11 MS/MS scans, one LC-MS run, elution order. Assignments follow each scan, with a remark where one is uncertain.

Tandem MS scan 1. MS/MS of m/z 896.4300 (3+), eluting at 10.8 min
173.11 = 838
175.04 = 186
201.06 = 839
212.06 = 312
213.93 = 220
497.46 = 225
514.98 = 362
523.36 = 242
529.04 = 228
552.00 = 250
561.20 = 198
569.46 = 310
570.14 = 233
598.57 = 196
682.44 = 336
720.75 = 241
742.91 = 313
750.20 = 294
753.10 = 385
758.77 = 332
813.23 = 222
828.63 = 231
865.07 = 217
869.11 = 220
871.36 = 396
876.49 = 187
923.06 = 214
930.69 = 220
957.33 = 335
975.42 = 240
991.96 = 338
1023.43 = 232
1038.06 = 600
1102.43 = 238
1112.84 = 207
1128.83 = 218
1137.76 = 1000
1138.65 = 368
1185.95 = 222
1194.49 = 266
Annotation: none
Ranked matches: no reliable match

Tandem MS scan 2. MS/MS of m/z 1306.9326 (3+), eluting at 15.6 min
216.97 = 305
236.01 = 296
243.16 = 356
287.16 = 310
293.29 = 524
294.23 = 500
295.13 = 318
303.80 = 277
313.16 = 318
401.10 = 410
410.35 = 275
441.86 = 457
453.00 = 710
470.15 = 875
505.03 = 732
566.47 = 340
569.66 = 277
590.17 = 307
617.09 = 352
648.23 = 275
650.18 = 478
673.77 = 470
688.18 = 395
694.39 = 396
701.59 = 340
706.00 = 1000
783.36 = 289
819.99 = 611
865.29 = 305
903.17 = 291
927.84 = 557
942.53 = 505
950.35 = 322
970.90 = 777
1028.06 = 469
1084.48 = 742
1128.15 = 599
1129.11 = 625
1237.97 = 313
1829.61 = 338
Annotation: none
Ranked matches: none found

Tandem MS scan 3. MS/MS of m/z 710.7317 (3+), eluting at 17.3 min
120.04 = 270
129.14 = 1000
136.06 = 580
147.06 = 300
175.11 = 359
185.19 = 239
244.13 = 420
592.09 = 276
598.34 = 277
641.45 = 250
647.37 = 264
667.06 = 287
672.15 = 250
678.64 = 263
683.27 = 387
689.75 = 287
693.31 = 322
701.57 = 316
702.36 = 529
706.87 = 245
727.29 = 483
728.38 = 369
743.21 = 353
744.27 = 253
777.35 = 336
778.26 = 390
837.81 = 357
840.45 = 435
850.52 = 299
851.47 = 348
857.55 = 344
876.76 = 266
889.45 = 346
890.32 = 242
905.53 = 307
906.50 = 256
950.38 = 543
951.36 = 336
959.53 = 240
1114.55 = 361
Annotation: none
Ranked matches: none found

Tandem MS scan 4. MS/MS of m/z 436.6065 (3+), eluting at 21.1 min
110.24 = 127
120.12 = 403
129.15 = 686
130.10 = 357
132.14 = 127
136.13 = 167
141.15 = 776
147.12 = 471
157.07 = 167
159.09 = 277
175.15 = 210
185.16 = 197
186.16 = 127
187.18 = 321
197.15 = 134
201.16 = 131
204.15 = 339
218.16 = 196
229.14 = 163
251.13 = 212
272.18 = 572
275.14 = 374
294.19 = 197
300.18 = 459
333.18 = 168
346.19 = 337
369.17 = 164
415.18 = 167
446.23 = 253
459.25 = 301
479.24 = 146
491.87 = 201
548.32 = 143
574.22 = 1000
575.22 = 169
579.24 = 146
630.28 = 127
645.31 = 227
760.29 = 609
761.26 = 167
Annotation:
m/z 147.12: y1+
m/z 218.16: y2+
m/z 159.09: y3++
m/z 272.18: y5++
m/z 201.16: b2+
m/z 129.15: y1-H2O+
m/z 110.24: H immonium
Ranked matches:
1. VTTAAHLALLVAK (0.65)
2. other (0.35)

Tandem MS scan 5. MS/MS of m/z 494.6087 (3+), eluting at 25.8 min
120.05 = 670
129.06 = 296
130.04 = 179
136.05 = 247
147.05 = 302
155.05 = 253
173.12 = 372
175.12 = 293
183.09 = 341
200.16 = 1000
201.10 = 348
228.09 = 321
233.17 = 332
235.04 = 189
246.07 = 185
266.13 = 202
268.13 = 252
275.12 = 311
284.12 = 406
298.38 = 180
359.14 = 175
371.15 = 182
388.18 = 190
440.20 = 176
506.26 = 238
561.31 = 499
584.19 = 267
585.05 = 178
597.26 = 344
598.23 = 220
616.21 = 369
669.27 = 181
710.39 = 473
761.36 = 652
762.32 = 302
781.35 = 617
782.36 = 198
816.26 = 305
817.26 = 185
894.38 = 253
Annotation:
m/z 147.05: y1+
m/z 284.12: y2+
m/z 597.26: y5+
m/z 710.39: y6+
m/z 781.35: y7+
m/z 894.38: y8+
m/z 129.06: y1-H2O+
m/z 266.13: y2-H2O+
m/z 183.09: b2-H2O+
m/z 173.12: a2+
m/z 782.36: y7+ isotope
Ranked matches:
1. EAINC(cam)IALSLIHK (0.99)
Modified residues: carbamidomethylation on C5
Precursor error: -2.0 ppm
Taxon: Drosophila melanogaster

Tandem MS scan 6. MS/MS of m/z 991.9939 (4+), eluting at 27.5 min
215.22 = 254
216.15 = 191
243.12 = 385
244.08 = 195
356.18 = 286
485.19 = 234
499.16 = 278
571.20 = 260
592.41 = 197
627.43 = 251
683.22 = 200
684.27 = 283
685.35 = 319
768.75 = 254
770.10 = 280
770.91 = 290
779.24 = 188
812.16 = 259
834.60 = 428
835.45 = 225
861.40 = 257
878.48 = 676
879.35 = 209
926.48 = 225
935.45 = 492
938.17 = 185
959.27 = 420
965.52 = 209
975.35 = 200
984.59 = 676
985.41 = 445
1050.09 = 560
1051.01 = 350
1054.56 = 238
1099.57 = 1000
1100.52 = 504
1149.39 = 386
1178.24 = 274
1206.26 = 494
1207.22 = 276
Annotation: none
Ranked matches: no confident match

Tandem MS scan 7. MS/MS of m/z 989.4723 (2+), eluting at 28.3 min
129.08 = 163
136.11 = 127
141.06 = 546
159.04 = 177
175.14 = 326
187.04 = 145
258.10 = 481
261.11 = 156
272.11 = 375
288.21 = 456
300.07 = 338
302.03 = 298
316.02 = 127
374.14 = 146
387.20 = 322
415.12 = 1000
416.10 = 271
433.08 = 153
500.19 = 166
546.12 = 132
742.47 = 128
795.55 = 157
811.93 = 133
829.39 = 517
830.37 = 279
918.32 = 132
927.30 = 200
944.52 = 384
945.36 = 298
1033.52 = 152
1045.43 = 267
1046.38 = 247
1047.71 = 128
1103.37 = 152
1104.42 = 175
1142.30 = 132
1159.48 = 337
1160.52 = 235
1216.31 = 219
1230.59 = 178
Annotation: none
Ranked matches: unassigned

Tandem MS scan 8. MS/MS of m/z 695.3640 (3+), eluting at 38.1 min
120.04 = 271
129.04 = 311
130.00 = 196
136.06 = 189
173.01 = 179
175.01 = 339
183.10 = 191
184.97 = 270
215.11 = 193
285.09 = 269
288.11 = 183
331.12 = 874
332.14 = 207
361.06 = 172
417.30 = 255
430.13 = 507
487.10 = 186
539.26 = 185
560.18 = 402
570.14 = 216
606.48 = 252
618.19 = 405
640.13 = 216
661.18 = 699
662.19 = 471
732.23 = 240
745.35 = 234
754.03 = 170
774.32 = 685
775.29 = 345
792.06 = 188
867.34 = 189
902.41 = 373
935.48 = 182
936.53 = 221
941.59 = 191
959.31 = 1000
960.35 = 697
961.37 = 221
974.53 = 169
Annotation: none
Ranked matches: none found

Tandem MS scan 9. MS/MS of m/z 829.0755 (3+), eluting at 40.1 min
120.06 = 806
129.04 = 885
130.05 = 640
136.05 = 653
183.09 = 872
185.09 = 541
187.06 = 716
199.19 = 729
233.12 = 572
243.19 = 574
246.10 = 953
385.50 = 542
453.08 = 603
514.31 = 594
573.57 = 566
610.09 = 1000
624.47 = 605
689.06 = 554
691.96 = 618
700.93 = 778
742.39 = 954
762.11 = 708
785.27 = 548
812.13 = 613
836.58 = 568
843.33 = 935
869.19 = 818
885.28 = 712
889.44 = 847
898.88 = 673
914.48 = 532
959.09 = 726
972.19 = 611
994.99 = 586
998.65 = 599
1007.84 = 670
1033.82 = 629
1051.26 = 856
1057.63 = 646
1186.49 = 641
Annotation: none
Ranked matches: unassigned

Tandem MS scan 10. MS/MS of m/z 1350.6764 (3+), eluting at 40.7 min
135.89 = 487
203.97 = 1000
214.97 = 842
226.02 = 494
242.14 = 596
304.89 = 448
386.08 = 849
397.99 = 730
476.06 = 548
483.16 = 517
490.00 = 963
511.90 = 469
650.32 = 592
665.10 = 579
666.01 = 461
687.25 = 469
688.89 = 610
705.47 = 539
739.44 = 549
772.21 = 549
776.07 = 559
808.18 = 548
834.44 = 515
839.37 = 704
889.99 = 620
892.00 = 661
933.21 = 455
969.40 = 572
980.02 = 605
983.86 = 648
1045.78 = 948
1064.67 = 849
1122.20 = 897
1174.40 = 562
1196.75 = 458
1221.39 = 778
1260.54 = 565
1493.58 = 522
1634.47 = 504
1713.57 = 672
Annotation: none
Ranked matches: unassigned

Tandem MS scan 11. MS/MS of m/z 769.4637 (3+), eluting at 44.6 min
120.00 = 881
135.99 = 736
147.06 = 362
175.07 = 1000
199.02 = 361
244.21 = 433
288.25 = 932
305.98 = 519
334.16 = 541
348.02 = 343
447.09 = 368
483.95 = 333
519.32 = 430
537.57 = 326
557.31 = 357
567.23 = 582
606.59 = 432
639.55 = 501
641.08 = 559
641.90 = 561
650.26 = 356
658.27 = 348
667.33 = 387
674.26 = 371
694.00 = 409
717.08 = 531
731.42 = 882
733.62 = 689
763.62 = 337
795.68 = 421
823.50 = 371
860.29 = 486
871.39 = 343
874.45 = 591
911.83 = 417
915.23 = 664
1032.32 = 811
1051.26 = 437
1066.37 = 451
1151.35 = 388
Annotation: none
Ranked matches: unknown

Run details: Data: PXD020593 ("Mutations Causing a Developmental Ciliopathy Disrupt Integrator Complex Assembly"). Organisms in this study: Drosophila melanogaster and Homo sapiens. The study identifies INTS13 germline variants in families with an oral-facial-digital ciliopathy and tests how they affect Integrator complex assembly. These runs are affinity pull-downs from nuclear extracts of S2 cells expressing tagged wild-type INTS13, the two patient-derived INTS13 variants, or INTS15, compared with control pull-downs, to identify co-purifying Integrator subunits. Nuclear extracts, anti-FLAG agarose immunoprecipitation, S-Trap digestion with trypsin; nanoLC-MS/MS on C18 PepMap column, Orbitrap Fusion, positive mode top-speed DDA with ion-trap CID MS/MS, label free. Enzyme used for proteolysis: trypsin. MS used: Orbitrap Fusion. The fragment scans are low resolution (about ±0.5 m/z).